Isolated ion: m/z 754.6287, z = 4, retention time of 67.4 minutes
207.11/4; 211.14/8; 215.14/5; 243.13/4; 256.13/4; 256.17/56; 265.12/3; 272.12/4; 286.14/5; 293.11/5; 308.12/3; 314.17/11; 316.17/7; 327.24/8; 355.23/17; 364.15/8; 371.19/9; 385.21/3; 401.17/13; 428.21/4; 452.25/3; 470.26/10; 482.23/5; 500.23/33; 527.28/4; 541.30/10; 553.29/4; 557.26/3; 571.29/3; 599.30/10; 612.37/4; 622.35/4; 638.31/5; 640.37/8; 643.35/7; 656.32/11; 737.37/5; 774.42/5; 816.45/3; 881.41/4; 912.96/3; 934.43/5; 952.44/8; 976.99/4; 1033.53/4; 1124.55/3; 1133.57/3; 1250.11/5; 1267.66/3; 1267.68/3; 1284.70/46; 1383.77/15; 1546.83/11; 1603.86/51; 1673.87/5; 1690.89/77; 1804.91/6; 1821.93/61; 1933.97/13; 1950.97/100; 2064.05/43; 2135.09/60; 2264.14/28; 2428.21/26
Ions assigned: {"816.45": "y7", "1284.70": "y11", "1383.77": "y12 +V", "1546.83": "y13 +Y", "1603.86": "y14 +G", "1690.89": "y15 +S", "1821.93": "y16 +M", "1950.97": "y17 +E", "2064.05": "y18 +L", "2135.09": "y19 +A", "2264.14": "y20 +E", "316.17": "b3 +MAL", "881.41": "b8", "952.44": "b9 +A", "1267.68": "y11-NH3", "1673.87": "y15-NH3", "1804.91": "y16-NH3", "571.29": "b6-H2O", "934.43": "b9-H2O", "215.14": "internal LT", "243.13": "internal LE", "265.12": "internal YE-CO", "293.11": "internal YE", "308.12": "internal SGY", "314.17": "internal EAL", "364.15": "internal AYE"}
Peptide: MALTTAYEALEMSGYVPNRTPSTKLDR
Certainty: 0.90
Next best: -
Elemental formula: C130H211N35O43S2; Calculated monoisotopic mass: 3014.4841 Da; Precursor error: +0.5 ppm; Backbone bonds with an ion: 12 of 26; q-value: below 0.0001; Order taken from the database: M1-L3, T4-Y7, P17-T20, P21-R27

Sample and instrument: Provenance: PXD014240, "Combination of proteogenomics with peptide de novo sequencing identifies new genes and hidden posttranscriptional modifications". The sample derives from Sordaria macrospora. Recorded for this sample: strain: R19027 (wild type); genotype: wild type; genome: PRJNA391581; material: mycelium; time: 7 days; medium: BMM liquid medium; method: trypsin digestion, pH 8. The proteins underwent trypsin digestion.